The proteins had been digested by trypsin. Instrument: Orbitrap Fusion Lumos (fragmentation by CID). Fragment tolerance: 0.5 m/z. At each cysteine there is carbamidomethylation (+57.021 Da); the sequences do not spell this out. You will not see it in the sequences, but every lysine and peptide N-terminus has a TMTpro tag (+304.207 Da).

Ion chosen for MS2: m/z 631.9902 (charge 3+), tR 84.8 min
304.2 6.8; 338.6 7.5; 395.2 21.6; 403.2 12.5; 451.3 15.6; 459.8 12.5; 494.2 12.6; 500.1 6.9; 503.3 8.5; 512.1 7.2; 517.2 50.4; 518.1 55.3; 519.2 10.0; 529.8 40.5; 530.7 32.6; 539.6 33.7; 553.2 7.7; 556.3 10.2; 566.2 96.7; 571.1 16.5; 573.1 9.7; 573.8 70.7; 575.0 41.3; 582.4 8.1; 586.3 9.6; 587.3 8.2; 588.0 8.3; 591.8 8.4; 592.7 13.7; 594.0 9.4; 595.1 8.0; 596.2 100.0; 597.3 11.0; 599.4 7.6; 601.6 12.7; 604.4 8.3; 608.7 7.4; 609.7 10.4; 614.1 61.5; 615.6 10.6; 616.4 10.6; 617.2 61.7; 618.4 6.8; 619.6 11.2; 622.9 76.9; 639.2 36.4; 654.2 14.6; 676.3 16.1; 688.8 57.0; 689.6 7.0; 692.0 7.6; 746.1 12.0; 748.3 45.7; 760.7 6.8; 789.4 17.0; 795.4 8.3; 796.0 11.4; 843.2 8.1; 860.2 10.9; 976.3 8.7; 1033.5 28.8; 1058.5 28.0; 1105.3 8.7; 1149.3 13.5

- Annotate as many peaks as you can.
  573.8 -> b(7)++, 617.2 -> y(5), 688.8 -> b(9)++, 518.1 -> y(4), 517.2 -> b(6)++, 748.3 -> y(6), 639.2 -> b(8)++, 1033.5 -> b(6), 789.4 -> b(4), 676.3 -> b(3), 403.2 -> y(3), 796.0 -> b(11)++, 609.7 -> y(10)++, 1105.3 -> y(9), 976.3 -> y(8), 553.2 -> y(9)++, 338.6 -> b(3)++, 304.2 -> y(2), 618.4 -> y(5) iso1

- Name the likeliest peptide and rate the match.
  #1 QNEIEDLMVDVER (confident, 99%)

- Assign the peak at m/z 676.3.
  m/z 676.3 is identified as b(3), representing the first 3 residues (QNE), charge 1+.